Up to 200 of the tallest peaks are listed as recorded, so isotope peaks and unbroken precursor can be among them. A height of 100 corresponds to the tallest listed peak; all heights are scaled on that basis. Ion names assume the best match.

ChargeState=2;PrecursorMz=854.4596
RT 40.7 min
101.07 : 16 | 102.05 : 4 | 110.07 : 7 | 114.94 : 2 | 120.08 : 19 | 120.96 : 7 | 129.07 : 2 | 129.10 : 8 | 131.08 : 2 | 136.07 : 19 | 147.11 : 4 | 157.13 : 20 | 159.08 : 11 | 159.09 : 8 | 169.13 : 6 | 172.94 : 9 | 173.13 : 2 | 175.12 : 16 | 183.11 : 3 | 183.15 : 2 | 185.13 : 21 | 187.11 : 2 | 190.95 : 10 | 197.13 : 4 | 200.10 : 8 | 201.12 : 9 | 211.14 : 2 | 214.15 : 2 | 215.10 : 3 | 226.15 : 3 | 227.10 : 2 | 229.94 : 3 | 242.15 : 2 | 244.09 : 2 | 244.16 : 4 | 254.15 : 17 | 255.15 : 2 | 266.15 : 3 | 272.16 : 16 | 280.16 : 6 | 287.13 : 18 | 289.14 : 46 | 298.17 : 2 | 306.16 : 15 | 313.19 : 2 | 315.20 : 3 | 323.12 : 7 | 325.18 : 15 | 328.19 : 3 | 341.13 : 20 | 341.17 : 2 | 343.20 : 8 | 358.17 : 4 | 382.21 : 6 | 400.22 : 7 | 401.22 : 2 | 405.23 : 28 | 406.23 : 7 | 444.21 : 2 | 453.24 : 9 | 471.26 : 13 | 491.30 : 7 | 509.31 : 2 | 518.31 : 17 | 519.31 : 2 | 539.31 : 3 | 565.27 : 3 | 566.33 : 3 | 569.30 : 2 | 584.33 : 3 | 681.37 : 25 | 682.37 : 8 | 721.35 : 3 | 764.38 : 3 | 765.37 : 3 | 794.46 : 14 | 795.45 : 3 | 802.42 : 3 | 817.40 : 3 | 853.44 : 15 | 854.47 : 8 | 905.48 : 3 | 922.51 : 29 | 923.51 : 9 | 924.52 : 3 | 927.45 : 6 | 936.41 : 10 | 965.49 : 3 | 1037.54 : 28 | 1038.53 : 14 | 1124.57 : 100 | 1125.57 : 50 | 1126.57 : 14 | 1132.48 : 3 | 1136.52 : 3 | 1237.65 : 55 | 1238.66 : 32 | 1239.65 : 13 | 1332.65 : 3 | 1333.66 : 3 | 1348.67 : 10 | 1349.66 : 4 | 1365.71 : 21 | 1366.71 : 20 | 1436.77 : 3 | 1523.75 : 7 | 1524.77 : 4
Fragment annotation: 175.12 (y1 +R), 306.16 (y2 +M), 405.23 (y3 +V), 518.31 (y4 +I), 681.37 (y5 +Y), 794.46 (y6 +L), 922.51 (y7 +Q), 1037.54 (y8 +D), 1124.57 (y9 +S), 1237.65 (y10 +L), 1365.71 (y11 +Q), 185.13 (b2 +AL), 272.16 (b3 +S), 343.20 (b4 +A), 471.26 (b5 +Q), 584.33 (b6 +L), 905.48 (y7-17), 1348.67 (y11-17), 254.15 (b3-18), 325.18 (b4-18), 453.24 (b5-18), 566.33 (b6-18), 157.13 (a2), 244.16 (a3), 315.20 (a4), 131.08 (int(SA-28)), 159.08 (int(SA)), 173.13 (int(LS-28)), 183.11 (int(LS-18)), 200.10 (int(AQ)), 201.12 (int(LS)), 214.15 (int(QL-28)), 242.15 (int(QL)), 244.09 (int(DQ)), 287.13 (int(SAQ)), 313.19 (int(AQL)), 400.22 (int(LSAQ)), 444.21 (int(QLSD)), 101.07 (imm(Q)), 136.07 (imm(Y)), 255.15 (b3-18 13C), 401.22 (int(LSAQ) 13C), 406.23 (y3 13C), 519.31 (y4 13C), 682.37 (y5 13C), 923.51 (y7 13C), 924.52 (y7 13C2), 1038.53 (y8 13C), 1125.57 (y9 13C), 1126.57 (y9 13C2), 1238.66 (y10 13C), 1239.65 (y10 13C2), 1349.66 (y11-17 13C), 1366.71 (y11 13C)
Sequences that fit: {"ALSAQLSDQLYIVMR": "99%"}
Molecular formula: C75H126N20O23S | Share of listed intensity explained: 72% | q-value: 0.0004 | Species: Vibrio cholerae | Order not fixed by the main ion series: A1-L2

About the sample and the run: Taxon: Vibrio cholerae O1 biovar El Tor str. N16961. Co-immunoprecipitation proteomics to identify proteins binding the small protein VcdP in Vibrio cholerae. Wild-type cells carrying an empty vector control or a SPA-tagged VcdP over-expression plasmid were pulled down with anti-FLAG antibody, in three replicates each. Sample details: material: cell lysate immunoprecipitate; genotype: wild type with empty vector control; treatment: anti-FLAG pull-down; medium: LB; time: mid-log phase. The proteins underwent trypsin digestion. The instrument was Q Exactive Plus, and the fragmentation method was HCD.